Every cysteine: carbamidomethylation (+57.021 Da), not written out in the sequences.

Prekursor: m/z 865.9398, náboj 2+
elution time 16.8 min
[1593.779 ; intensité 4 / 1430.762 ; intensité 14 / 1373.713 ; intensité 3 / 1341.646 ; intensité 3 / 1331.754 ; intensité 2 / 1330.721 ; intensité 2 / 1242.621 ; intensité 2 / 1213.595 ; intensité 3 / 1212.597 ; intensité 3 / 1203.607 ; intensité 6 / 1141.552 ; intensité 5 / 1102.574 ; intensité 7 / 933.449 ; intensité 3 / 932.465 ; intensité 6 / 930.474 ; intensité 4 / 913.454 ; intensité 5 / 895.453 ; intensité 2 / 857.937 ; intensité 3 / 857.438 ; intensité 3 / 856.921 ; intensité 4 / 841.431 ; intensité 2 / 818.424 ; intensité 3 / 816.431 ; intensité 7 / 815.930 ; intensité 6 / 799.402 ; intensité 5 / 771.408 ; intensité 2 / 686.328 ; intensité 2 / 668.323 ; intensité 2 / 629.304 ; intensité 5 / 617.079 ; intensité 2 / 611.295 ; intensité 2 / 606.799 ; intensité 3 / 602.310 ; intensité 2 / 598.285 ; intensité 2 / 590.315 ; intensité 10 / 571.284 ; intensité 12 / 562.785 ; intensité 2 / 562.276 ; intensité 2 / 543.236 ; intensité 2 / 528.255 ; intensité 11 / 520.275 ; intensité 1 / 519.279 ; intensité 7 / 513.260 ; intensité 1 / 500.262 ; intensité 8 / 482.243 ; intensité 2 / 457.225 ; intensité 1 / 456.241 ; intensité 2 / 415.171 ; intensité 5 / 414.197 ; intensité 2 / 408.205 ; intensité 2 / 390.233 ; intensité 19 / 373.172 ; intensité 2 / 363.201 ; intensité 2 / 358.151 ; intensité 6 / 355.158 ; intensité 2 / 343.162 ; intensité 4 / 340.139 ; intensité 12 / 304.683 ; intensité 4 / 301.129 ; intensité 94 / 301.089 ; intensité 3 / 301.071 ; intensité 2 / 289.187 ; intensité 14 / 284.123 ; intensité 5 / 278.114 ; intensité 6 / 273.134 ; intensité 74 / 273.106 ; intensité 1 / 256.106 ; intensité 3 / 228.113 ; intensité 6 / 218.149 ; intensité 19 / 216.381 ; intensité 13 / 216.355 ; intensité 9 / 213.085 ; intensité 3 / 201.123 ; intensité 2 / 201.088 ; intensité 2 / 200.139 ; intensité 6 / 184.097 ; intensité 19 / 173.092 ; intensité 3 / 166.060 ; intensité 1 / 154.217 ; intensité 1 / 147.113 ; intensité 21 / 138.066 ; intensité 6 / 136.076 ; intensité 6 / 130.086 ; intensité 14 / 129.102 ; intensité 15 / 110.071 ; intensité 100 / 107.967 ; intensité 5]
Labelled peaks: 147.113 is y1 +K | 218.149 is y2 +A | 289.187 is y3 +A | 390.233 is y4 +T | 519.279 is y5 +E | 590.315 is y6 +A | 818.424 is y7 +K(succ) | 932.465 is y8 +N | 1102.574 is y10 +GL | 1203.607 is y11 +T | 602.310 is y11^2 | 1373.713 is y13 +GL | 1430.762 is y14 +G | 301.129 is b2 +HY | 358.151 is b3 +G | 415.171 is b4 +G | 528.255 is b5 +L | 629.304 is b6 +T | 686.328 is b7 +G | 799.402 is b8 +L | 913.454 is b9 +N | 457.225 is b9^2 | 1141.552 is b10 +K(succ) | 571.284 is b10^2 | 1212.597 is b11 +A | 606.799 is b11^2 | 1341.646 is b12 +E | 129.102 is y1-18 | 130.086 is y1-17 | 200.139 is y2-18 | 201.123 is y2-17 | 340.139 is b3-18 | 611.295 is b6-18 | 668.323 is b7-18 | 895.453 is b9-18 | 562.276 is b10-18^2 | 598.285 is b11-17^2 | 273.134 is a2 | 500.262 is a5 | 771.408 is a8 | 856.921 is precursor-18^2 | 857.438 is precursor-17^2 | 173.092 is internal-TA | 201.088 is internal-AE | 278.114 is internal-YGG | 343.162 is internal-NK(succ) | 373.172 is internal-AETA | 414.197 is internal-NK(succ)A | 456.241 is internal-LNK(succ) | 543.236 is internal-NK(succ)AE | 110.071 is imm(H) | 136.076 is imm(Y) | 857.937 is precursor-17^2 isotope | 1213.595 is b11 isotope
Leading candidate: HYGGLTGLNK(succ)AETAAK (prob. 99%)
Elemental formula: C75H119N21O26 | Theoretical neutral mass: 1729.8635 Da | Error: +0.9 ppm | Matched intensity: 82% | Cleavages seen: 14 of 15 | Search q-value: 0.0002 | Stretches of unproven order: H1-Y2

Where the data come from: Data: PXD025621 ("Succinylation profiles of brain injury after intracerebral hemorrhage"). Sample origin: Mus musculus. Experimental condition: strain: C57BL/6; material: brain tissue; treatment: sham (saline injection); time: 3 days after surgery; extract: succinyllysine-enriched peptides. The enzyme used for digestion was trypsin. Fragment spectra were generated by HCD and measured on Q Exactive HF.